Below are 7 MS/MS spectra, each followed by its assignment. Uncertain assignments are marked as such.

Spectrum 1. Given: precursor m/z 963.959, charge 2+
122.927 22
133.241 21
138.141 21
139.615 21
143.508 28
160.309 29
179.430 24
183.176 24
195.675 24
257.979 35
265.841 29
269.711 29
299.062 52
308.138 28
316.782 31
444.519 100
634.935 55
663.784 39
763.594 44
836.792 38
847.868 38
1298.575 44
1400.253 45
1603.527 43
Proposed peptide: unidentified

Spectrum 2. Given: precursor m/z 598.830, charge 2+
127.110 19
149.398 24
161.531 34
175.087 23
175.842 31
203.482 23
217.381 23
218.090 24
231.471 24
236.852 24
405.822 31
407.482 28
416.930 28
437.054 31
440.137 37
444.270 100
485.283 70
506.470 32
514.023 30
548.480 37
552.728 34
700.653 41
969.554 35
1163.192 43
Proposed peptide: unidentified

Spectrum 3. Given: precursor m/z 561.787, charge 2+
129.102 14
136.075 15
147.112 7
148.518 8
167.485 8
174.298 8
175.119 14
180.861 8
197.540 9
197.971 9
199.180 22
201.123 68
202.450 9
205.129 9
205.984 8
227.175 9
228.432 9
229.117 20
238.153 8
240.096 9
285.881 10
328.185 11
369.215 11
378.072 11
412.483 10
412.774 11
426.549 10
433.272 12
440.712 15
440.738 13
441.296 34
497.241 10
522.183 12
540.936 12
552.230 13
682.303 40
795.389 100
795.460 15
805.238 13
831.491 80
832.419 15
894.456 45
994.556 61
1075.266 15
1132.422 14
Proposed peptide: DIVLYDQEK
Conf.: more likely than not, 70%
Annotated peaks: 147.112 y1, 682.303 y5, 795.389 y6, 894.456 y7, 229.117 b2, 328.185 b3, 129.102 y1-H2O, 201.123 a2, 136.075 imm. Y

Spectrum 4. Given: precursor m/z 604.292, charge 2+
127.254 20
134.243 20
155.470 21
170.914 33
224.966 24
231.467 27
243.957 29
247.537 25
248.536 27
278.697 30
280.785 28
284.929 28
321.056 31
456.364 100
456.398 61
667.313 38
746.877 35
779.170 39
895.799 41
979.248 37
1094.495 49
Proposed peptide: none found

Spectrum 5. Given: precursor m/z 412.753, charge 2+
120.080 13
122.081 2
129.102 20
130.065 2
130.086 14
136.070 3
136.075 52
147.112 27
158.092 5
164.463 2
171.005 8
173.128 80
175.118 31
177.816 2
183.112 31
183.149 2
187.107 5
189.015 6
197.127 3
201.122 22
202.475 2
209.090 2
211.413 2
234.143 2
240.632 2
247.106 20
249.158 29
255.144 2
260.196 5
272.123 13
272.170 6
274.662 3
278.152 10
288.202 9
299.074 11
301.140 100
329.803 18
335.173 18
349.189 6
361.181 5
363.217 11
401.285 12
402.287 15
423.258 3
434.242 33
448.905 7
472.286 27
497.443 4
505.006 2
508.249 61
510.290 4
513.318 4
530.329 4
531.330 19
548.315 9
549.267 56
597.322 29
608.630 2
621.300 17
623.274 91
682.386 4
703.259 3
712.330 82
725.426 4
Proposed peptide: unknown

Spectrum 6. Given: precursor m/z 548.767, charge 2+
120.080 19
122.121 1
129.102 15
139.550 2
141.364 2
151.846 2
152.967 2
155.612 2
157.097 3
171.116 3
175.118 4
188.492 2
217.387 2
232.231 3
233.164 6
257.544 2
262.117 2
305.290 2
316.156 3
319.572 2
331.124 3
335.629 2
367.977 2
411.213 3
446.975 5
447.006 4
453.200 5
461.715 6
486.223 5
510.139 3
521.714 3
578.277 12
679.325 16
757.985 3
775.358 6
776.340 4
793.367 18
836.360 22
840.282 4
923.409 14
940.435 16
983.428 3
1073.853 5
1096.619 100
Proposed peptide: GVFNTSNETK
Conf.: highly likely, 90%
Theoretical neutral mass: 1095.5197 Da; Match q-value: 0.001
Annotated peaks: 578.277 y5, 679.325 y6, 793.367 y7, 940.435 y8, 157.097 b2, 775.358 y7-H2O, 776.340 y7-NH3, 923.409 y8-NH3, 461.715 y8-H2O(2+), 129.102 a2, 331.124 SNE internal, 120.080 imm. F

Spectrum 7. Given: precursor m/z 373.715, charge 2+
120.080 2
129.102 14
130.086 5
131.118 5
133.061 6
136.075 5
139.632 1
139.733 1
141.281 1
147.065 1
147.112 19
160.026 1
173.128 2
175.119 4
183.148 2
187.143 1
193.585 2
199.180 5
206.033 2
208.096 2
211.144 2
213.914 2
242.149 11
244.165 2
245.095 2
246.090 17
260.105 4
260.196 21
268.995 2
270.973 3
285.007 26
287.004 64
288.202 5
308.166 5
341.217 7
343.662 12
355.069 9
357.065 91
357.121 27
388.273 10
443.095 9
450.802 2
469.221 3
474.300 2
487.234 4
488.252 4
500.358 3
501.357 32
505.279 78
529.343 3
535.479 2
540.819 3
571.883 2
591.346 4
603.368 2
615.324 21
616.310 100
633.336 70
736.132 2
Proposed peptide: not identified

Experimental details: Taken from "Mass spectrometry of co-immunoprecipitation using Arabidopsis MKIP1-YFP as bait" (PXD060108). Species of origin: Arabidopsis thaliana. The proteins were cleaved with trypsin. Instrument: Q Exactive. Multiply charged fragments may be listed at their singly charged m/z, since the data were charge-deconvoluted.